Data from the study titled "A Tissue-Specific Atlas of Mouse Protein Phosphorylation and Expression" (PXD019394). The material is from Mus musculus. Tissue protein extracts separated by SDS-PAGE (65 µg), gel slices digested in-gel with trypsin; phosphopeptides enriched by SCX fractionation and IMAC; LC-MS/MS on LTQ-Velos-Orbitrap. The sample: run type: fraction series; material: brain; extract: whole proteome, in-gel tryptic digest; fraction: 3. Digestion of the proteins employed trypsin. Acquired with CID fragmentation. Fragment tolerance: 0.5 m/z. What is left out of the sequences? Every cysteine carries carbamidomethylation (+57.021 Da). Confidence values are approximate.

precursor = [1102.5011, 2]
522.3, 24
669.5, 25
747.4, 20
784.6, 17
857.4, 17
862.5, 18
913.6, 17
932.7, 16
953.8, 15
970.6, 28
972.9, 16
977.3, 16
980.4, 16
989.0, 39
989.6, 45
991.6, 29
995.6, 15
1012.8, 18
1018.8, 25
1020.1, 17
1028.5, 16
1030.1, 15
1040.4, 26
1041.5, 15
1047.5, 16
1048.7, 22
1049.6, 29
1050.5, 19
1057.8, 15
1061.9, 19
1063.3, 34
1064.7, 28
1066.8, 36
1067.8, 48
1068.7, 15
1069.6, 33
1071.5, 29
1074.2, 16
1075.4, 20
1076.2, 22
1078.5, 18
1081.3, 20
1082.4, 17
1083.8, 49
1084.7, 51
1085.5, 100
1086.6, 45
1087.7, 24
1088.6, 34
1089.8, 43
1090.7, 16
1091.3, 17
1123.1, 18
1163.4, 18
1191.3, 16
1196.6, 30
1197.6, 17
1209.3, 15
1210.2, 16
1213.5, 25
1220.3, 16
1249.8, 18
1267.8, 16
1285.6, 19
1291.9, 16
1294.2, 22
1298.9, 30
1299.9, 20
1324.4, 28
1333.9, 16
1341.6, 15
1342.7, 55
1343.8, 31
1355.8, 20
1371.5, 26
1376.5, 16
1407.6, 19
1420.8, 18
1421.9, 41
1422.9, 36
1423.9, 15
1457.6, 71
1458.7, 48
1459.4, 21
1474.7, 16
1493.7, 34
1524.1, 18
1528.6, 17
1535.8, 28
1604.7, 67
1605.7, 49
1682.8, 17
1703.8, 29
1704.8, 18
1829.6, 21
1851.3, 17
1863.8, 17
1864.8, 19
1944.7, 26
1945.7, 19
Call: VQLCVFDEQGDEDFFDLK
Conf.: 0.99
Modified residues: only the fixed ones; Monoisotopic mass: 2202.9780 Da; Mass error: +4.4 ppm; Cleavages seen: 14 of 17; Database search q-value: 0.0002; Species: Mus musculus; Order not shown by the fragments: V1-Q2, F15-D16, L17-K18
What each peak is:
* 522.3 = y4
* 669.5 = y5
* 747.4 = b6
* 784.6 = y6
* 862.5 = b7
* 913.6 = y7
* 989.0 = y16++
* 991.6 = b8
* 1028.5 = y8
* 1085.5 = y9
* 1086.6 = y9 13C
* 1196.6 = y10-NH3
* 1197.6 = y10-NH3 13C
* 1213.5 = y10
* 1342.7 = y11
* 1343.8 = y11 13C
* 1457.6 = y12
* 1458.7 = y12 13C
* 1535.8 = b13
* 1604.7 = y13
* 1605.7 = y13 13C
* 1682.8 = b14
* 1703.8 = y14
* 1704.8 = y14 13C
* 1863.8 = y15
* 1864.8 = y15 13C
* 1944.7 = b16
* 1945.7 = b16 13C